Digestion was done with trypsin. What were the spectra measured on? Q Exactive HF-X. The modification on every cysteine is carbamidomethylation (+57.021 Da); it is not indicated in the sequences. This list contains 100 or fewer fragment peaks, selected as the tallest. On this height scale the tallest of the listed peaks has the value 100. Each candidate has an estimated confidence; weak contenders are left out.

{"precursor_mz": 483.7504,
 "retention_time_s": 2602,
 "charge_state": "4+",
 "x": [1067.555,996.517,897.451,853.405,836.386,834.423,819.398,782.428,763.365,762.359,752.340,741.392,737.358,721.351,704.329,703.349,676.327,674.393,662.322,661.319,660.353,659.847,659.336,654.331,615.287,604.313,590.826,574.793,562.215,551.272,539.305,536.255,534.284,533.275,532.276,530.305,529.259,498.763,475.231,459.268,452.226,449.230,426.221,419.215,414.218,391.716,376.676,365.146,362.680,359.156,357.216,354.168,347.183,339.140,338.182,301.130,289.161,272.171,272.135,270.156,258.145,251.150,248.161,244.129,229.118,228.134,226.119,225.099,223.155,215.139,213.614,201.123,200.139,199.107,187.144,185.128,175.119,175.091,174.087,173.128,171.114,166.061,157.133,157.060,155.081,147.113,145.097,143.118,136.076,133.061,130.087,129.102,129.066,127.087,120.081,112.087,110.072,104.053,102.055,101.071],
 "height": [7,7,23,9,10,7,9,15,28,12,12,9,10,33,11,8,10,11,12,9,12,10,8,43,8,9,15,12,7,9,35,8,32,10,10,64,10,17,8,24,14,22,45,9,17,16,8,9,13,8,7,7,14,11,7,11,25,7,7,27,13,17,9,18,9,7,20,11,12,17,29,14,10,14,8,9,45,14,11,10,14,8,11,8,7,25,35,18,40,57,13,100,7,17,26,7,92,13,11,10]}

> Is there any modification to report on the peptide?
Negative.

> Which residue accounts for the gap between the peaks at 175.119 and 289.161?
Gap: 114.042 | Match: asparagine (N) | Residue mass: 114.043

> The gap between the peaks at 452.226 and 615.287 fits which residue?
The gap comes to 163.061. The residue that fits is tyrosine (Y), residue mass 163.063.

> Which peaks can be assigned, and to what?
y1 +R = 175.119 | y2 +N = 289.161 | y3 +H = 426.221 | y3 2+ = 213.614 | y4 +L = 539.305 | y4 2+ = 270.156 | y5 +D = 654.331 | y6 +K = 782.428 | y6 2+ = 391.716 | y7 +D = 897.451 | y7 2+ = 449.230 | y8 +V = 996.517 | y8 2+ = 498.763 | y9 +A = 1067.555 | y9 2+ = 534.284 | y10 2+ +L = 590.826 | b3 +NSH = 339.140 | b4 +L = 452.226 | b5 +Y = 615.287 | b6 +H = 752.340 | b6 2+ = 376.676 | y2-NH3 = 272.135 | a2 = 174.087 | int SHL = 338.182 | int KDL = 357.216 | int DKD = 359.156 | int HLYH = 551.272 | imm H = 110.072 | imm R-NH3 = 112.087 | imm Y = 136.076

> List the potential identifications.
1. NSHLYHLAVDKDLHNR	almost certain, 99%

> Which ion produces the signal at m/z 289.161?
The peak at m/z 289.161 is assigned to y2, which represents the last 2 residues (NR), charge 1+.